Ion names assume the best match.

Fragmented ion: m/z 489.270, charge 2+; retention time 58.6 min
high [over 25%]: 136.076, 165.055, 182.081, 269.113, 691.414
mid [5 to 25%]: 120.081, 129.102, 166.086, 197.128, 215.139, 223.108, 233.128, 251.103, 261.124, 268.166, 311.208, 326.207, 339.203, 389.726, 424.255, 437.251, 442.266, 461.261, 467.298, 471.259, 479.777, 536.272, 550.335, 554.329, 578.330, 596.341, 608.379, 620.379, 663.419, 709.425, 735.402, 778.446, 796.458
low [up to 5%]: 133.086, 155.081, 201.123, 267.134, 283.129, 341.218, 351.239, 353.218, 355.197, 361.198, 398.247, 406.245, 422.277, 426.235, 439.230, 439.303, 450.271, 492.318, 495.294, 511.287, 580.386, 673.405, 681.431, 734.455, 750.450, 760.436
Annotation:
y1 +Y: 182.081
y2 +S: 269.113
y5 +PGI: 536.272
y7 +KA: 735.402
b4: 442.266
b6 +PG: 596.341
b7 +I: 709.425
b8 +S: 796.458
y2-H2O: 251.103
b3-H2O: 353.218
b4-H2O: 424.255
b6-H2O: 578.330
b7-H2O: 691.414
b8-H2O: 778.446
b8-H2O 2+: 389.726
a2: 215.139
a7: 681.431
internal PG: 155.081
internal IS: 201.123
internal PGI: 268.166
internal APGI: 339.203
internal PGIS: 355.197
Y immonium: 136.076
Sequence: ELKAPGISY
Est. probability: 0.99
Elemental formula: C45H72N10O14 | Matched intensity: 62% | Protein match: Phosphoinositide 3-kinase regulatory subunit 5 (PIK3R5, Q8WYR1) | Position in protein: 133-141 | Organism: Homo sapiens | Neutral mass: 976.525 Da

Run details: Organism of origin: Homo sapiens. The sample: extract: HLA-I bound peptides (immunoprecipitation). No protease was used to prepare these peptides. How were the spectra acquired? On Orbitrap Fusion Lumos, using HCD.